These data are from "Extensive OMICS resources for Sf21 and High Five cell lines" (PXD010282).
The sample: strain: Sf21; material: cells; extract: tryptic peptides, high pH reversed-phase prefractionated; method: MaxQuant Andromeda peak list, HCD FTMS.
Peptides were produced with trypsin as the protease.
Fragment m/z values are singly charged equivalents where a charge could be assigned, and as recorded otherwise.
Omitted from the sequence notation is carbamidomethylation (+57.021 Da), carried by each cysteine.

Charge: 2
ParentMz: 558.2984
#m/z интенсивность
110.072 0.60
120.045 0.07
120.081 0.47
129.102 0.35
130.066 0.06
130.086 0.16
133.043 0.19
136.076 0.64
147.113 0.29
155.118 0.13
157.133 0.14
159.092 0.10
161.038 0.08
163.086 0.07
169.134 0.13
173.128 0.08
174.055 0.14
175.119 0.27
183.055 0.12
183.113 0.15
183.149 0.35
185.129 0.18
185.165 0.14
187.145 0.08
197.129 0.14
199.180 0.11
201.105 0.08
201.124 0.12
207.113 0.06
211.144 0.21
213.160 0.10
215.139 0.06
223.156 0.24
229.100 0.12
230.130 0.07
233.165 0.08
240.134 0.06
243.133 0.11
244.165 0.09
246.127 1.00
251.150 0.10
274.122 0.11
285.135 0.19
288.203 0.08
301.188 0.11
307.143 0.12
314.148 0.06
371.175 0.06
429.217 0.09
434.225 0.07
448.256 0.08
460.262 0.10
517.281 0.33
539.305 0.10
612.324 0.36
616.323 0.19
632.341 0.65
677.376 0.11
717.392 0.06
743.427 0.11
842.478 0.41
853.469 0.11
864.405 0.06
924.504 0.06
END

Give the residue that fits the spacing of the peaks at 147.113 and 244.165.
The gap comes to 97.052. The residue that fits is proline (P), residue mass 97.053.

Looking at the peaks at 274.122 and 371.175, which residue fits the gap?
A residue mass of 97.053, that of proline (P), matches the observed gap of 97.053.

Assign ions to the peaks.
120.081 (immonium F) | 129.102 (y1-H2O) | 130.086 (y1-NH3) | 133.043 (a1) | 147.113 (y1) | 244.165 (y2) | 246.127 (a2) | 274.122 (b2) | 301.188 (y3) | 371.175 (b3) | 448.256 (y4) | 517.281 (y5-H2O) | 632.341 (y6) | 842.478 (y8)

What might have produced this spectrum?
CLPLPSFGPK
Estimated confidence: confident

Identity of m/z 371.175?
The peak at m/z 371.175 is b3: the first 3 residues (CLP), charge 1+.

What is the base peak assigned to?
Assignment for m/z 246.127: a2, i.e. the first 2 residues (CL), charge 1+, minus CO.

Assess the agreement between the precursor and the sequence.
Calculated m/z: 558.2995; error: -2.0 ppm.